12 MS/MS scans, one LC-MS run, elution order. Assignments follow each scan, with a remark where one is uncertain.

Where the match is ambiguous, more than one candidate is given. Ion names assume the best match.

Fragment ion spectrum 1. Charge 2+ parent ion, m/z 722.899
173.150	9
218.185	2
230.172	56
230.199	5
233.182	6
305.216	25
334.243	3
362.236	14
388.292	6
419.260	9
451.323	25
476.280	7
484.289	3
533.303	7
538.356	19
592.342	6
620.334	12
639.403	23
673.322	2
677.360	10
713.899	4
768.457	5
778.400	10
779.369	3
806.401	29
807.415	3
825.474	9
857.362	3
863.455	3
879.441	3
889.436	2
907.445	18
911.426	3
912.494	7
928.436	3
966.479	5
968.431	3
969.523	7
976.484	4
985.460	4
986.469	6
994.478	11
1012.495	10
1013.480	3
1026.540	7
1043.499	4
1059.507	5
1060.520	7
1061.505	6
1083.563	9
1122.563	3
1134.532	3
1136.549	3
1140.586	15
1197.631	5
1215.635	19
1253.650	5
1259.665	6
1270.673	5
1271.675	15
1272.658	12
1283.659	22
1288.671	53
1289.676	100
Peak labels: 806.401 [b7] | 305.216 [whole tag] | 451.323 [y1] | 639.403 [y3] | 538.356 [y2] | 907.445 [b8] | 362.236 [b1] | 620.334 [b5] | 994.478 [b9] | 778.400 [a7] | 677.360 [b6] | 825.474 [y5] | 1083.563 [y9] | 419.260 [b2] | 969.523 [y7] | 476.280 [b3] | 1026.540 [y8] | 533.303 [b4] | 912.494 [y6] | 592.342 [a5] | 768.457 [y4] | 713.899 [precursor-H2O^2] | 976.484 [b9-H2O] | 334.243 [a1] | 889.436 [b8-H2O]
Possible identities:
* (+304.21)-GGGGSGETSK(+304.21) - very strong, 99%
Formula: C47[13C]14H103N13[15N]4O22
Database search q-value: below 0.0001

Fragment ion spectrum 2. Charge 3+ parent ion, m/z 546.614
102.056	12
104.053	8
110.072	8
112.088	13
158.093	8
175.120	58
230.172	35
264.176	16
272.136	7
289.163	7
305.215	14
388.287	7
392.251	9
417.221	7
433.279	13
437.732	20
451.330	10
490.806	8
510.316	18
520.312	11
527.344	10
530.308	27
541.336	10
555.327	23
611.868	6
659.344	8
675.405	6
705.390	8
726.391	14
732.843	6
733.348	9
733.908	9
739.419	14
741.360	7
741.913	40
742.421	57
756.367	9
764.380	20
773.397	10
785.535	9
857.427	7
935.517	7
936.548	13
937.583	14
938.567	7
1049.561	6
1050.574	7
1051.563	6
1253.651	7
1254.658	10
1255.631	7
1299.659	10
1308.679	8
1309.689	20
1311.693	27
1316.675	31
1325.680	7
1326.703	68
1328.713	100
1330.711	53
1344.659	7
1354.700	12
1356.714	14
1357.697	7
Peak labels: 175.120 [y1] | 437.732 [y7^2] | 764.380 [b4] | 510.316 [y4-NH3] | 264.176 [y4^2] | 726.391 [y6-NH3] | 305.215 [whole tag] | 112.088 [imm R-NH3] | 102.056 [imm E] | 520.312 [b2] | 527.344 [y4] | 392.251 [b1] | 158.093 [y1-NH3] | 104.053 [imm M] | 857.427 [y7-NH3]
Possible identities:
* (+304.21)-SQEDMSEPVRR - very strong, 99%
Formula: C60[13C]7H113N19[15N]2O24S
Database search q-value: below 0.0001

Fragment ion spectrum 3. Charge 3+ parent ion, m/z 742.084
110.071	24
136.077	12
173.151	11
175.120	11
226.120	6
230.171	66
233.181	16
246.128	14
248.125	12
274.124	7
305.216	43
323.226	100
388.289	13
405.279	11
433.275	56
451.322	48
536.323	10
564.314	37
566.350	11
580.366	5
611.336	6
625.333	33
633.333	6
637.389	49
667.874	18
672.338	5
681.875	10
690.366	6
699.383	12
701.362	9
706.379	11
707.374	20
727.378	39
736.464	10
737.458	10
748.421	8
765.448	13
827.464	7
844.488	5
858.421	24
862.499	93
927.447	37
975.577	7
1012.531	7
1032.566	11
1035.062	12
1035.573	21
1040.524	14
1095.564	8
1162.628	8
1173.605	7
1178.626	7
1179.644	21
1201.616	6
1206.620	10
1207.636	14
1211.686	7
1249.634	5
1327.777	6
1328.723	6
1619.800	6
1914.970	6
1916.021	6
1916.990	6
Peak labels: 862.499 [b6] | 451.322 [y1] | 305.216 [whole tag] | 625.333 [y7^2] | 110.071 [imm H] | 566.350 [b8^2] | 681.875 [y8^2] | 975.577 [b7] | 1249.634 [y7] | 844.488 [b6-H2O]
Possible identities:
* (+304.21)-SSRGGLLRDHVC(+57.02)MK(+304.21) - strong, 90%
Formula: C81[13C]14H164N26[15N]4O26S2
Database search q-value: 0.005

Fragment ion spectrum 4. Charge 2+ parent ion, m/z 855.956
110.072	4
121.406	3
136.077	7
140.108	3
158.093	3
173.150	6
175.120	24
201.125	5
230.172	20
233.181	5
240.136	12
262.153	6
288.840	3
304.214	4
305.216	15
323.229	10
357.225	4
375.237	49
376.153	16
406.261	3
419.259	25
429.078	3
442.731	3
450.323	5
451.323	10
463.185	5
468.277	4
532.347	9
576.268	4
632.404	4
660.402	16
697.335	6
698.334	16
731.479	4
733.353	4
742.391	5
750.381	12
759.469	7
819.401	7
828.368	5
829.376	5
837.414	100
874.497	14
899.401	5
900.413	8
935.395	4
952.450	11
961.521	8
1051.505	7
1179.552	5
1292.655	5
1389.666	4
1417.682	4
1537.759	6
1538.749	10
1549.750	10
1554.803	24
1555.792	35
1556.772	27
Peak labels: 837.414 [y7] | 375.237 [y3] | 419.259 [b1] | 175.120 [y1] | 660.402 [b3] | 376.153 [int. PYD] | 305.216 [whole tag] | 874.497 [b5] | 750.381 [y6] | 952.450 [y8] | 532.347 [b2] | 961.521 [b6] | 759.469 [b4] | 136.077 [imm Y] | 819.401 [y7-H2O] | 1051.505 [y9] | 262.153 [y2] | 463.185 [int. DSPY] | 1179.552 [y10] | 201.125 [int. IS] | 1292.655 [y11] | 632.404 [a3] | 731.479 [a4] | 576.268 [int. PYDIS] | 733.353 [y6-NH3] | 357.225 [y3-H2O] | 158.093 [y1-NH3]
Possible identities:
* (+304.21)-NIQVDSPYDISR - very strong, 99%
Formula: C68[13C]7H120N18[15N]2O25
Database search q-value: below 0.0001
Probably co-isolated: (+304.21)-YDDMAAC(+57.02)MK(+304.21), charge 2, m/z 856.92; its peaks: 451.323 [y1] | 698.334 [b3] | 742.391 [y3] | 829.376 [b4] | 900.413 [b5]

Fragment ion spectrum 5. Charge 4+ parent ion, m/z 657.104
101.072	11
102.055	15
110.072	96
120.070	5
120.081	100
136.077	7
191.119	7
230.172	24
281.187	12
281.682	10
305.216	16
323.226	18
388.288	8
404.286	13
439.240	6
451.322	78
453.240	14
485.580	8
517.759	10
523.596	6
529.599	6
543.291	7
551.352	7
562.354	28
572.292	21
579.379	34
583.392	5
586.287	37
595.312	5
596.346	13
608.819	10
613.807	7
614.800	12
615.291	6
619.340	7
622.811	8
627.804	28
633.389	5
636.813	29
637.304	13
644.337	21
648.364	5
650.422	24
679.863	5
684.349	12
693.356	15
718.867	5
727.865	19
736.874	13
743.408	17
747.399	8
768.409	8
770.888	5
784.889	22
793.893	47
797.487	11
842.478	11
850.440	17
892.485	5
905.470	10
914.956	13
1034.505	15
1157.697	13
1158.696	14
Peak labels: 120.081 [imm F] | 110.072 [imm H] | 451.322 [y1] | 793.893 [b11^2] | 586.287 [b7^2] | 579.379 [y2] | 636.813 [b8^2] | 562.354 [y2-NH3] | 627.804 [b8-H2O^2] | 650.422 [y3] | 784.889 [b11-H2O^2] | 727.865 [b10-H2O^2] | 850.440 [b12^2] | 305.216 [whole tag] | 102.055 [imm E] | 1034.505 [b6] | 693.356 [b9^2] | 453.240 [b5^2] | 404.286 [b1] | 736.874 [b10^2] | 914.956 [b13^2] | 684.349 [b9-H2O^2] | 797.487 [y4] | 101.072 [imm Q] | 517.759 [b6^2] | 281.682 [y2-NH3^2] | 905.470 [b5] | 768.409 [b4] | 551.352 [b2] | 529.599 [b11^3] | 633.389 [y3-NH3]
Possible identities:
* (+304.21)-VFC(+57.02)GHEHTLSNLEFAQK(+304.21) - very strong, 99%
Formula: C105[13C]14H183N27[15N]4O33S
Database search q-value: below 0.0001

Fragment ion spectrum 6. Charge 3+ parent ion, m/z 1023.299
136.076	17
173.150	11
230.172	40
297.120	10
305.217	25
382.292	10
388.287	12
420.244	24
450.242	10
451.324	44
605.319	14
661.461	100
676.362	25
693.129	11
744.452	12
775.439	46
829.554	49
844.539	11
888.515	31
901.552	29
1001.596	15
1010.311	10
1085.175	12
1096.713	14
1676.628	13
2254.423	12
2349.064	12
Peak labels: 661.461 [y3] | 829.554 [y5] | 775.439 [b5] | 451.324 [y1] | 888.515 [b6] | 901.552 [b12^2] | 676.362 [b4] | 305.217 [whole tag] | 420.244 [b1] | 1001.596 [b7] | 1096.713 [y8] | 605.319 [b3]
Possible identities:
* (+304.21)-DQGAVLLGPVK(+304.21)DLGPVAPAPIK(+304.21) - very strong, 99%
Formula: C123[13C]21H242N28[15N]6O37
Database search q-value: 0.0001

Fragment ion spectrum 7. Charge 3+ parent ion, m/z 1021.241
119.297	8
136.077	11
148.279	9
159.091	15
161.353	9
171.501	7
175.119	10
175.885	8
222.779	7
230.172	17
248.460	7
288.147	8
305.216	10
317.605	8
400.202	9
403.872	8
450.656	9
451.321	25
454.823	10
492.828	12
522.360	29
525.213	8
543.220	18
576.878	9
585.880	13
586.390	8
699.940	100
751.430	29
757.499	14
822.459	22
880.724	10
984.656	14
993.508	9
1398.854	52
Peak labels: 699.940 [b10^2] | 1398.854 [b10] | 751.430 [y5] | 522.360 [y2] | 451.321 [y1] | 822.459 [y6] | 543.220 [int. PSGWD] | 159.091 [imm W] | 757.499 [b4-NH3] | 984.656 [b6] | 585.880 [b8^2] | 492.828 [b6^2] | 305.216 [whole tag] | 576.878 [b8-H2O^2]
Possible identities:
* (+304.21)-RLSIPLVSLDVPSGWDAEAGGDAK(+304.21) - strong, 90%
Formula: C124[13C]14H223N31[15N]4O42
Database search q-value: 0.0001

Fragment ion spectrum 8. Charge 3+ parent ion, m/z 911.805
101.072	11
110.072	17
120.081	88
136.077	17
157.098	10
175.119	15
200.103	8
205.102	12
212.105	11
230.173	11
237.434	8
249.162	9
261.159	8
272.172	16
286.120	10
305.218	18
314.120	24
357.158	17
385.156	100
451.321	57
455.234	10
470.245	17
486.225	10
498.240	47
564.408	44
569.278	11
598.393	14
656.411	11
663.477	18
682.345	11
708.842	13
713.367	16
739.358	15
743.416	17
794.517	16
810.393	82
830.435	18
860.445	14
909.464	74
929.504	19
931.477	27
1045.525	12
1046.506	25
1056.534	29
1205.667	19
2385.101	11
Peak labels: 120.081 [imm F] | 931.477 [b5] | 1205.667 [y10] | 929.504 [y8] | 305.218 [whole tag] | 830.435 [y7] | 357.158 [int. ANNG] | 136.077 [imm Y] | 743.416 [y6] | 713.367 [b3] | 175.119 [y1] | 860.445 [b4] | 1045.525 [b6] | 101.072 [imm Q] | 286.120 [int. NNG]
Possible identities:
* (+304.21)-TFC(+57.02)FANNGQALYLVSPTEIQR - strong, 90%
Formula: C116[13C]7H190N30[15N]2O36S
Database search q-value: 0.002

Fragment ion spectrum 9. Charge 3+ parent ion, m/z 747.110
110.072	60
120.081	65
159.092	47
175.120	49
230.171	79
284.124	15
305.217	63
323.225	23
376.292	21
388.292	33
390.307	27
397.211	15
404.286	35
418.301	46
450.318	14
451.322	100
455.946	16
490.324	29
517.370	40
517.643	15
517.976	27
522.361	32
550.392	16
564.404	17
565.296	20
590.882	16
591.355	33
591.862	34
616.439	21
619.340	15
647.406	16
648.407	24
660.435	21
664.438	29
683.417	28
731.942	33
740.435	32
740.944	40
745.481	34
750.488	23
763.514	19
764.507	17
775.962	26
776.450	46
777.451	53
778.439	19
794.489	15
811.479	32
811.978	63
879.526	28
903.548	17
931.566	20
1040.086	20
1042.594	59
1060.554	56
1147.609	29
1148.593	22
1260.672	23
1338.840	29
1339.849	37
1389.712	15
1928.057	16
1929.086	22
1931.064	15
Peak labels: 120.081 [imm F] | 305.217 [whole tag] | 1060.554 [y9] | 777.451 [y6] | 175.120 [y1] | 159.092 [imm W] | 418.301 [b1] | 731.942 [b8^2] | 1147.609 [y10] | 490.324 [b3^2] | 390.307 [a1] | 1260.672 [y11] | 565.296 [y4] | 397.211 [int. PGEL] | 1389.712 [y12] | 284.124 [int. PGE]
Possible identities:
* (+304.21)-LK(+304.21)ELSPGELVGWFR - very strong, 99%
Formula: C93[13C]14H169N21[15N]4O26
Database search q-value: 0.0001
Probably co-isolated: (+304.21)-VLVEWLK(+304.21), charge 2, m/z 747.99; its peaks: 451.322 [y1] | 517.370 [b2] | 564.404 [y2] | 616.439 [b3] | 745.481 [b4] | 750.488 [y3] | 879.526 [y4] | 931.566 [b5]

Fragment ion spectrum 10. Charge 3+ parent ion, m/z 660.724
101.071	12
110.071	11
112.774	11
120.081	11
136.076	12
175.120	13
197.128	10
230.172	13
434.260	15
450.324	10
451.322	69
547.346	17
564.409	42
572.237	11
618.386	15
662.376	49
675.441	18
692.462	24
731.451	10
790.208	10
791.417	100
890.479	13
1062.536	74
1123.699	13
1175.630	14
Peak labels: 791.417 [b4] | 1062.536 [b7] | 451.322 [y1] | 662.376 [b3] | 564.409 [y2] | 692.462 [y3] | 675.441 [y3-NH3] | 547.346 [b2] | 434.260 [b1] | 1175.630 [b8] | 890.479 [b5] | 101.071 [imm Q]
Possible identities:
* (+304.21)-EIDEVGDLLQLK(+304.21) - very strong, 99%
Formula: C76[13C]14H152N16[15N]4O28
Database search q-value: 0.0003

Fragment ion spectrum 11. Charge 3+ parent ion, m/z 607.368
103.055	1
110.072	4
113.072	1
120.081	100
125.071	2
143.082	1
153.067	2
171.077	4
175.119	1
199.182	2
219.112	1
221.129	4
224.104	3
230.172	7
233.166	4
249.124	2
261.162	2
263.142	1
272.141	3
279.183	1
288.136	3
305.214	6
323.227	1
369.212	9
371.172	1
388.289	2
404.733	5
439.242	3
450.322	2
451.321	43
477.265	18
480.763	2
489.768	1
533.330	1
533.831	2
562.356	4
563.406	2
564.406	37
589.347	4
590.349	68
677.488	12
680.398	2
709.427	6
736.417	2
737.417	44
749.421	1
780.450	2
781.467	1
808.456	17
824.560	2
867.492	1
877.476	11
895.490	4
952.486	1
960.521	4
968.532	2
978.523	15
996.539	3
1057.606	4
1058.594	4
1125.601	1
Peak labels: 120.081 [imm F] | 590.349 [b3] | 737.417 [b4] | 451.321 [y1] | 564.406 [y2] | 477.265 [b2] | 808.456 [b5] | 978.523 [b7-H2O] | 677.488 [y3] | 877.476 [b6-H2O] | 709.427 [a4] | 305.214 [whole tag] | 562.356 [a3] | 233.166 [int. LF-CO] | 221.129 [int. TF-CO] | 895.490 [b6] | 996.539 [b7] | 261.162 [int. LF] | 824.560 [y4] | 249.124 [int. TF] | 533.831 [y7-NH3^2] | 219.112 [int. FA] | 1125.601 [b8-H2O] | 867.492 [a6]
Possible identities:
* (+304.21)-GDLFASTFLIK(+304.21) - very strong, 99%
Formula: C74[13C]14H140N14[15N]4O22
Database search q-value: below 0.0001

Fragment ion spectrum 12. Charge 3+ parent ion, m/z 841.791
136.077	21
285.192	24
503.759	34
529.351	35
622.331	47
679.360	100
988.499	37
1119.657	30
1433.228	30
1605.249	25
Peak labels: 679.360 [b4] | 622.331 [b3] | 988.499 [b7-H2O] | 529.351 [y5] | 1119.657 [y10] | 136.077 [imm Y]
Possible identities:
* (+304.21)-STEGPETVEGIYNTVLLAIGR - weak, 60%

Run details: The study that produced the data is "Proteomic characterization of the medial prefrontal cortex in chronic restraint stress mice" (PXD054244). The sample was taken from Mus musculus. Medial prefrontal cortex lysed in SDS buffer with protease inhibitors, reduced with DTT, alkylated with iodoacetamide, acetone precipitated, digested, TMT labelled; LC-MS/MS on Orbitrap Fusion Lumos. The sample: material: medial prefrontal cortex. The digesting enzyme was trypsin. The data come from Orbitrap Fusion Lumos.